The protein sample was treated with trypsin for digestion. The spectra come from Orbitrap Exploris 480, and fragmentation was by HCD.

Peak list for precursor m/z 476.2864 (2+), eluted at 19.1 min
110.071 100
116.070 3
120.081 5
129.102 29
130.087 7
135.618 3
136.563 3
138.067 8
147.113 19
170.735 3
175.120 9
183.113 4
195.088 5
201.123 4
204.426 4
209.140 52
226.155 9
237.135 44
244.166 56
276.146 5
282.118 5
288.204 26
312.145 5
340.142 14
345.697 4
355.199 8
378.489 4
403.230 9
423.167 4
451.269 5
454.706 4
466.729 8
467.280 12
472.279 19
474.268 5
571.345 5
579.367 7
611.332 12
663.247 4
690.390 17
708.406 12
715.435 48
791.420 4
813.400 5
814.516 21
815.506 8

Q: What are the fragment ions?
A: immonium H at 110.071 | y1-H2O at 129.102 | y1-NH3 at 130.087 | y1 at 147.113 | int. VT-H2O at 183.113 | int. VT at 201.123 | a2 at 209.140 | y2-H2O at 226.155 | b2 at 237.135 | y2 at 244.166 | b6-H2O++ at 345.697 | y3-H2O at 355.199 | b7++ at 403.230 | b4 at 451.269 | precursor-H2O++ at 467.280 | int. TLKE at 472.279 | b5 at 579.367 | b6-H2O at 690.390 | b6 at 708.406 | y6 at 715.435

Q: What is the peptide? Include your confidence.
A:
1. HVTLKEPK	0.99

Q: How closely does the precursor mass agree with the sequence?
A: Error in ppm: +3.5 (calculated m/z 476.2847).

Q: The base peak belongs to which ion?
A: The annotation at m/z 110.071 is immonium H, which stands for the immonium ion of histidine.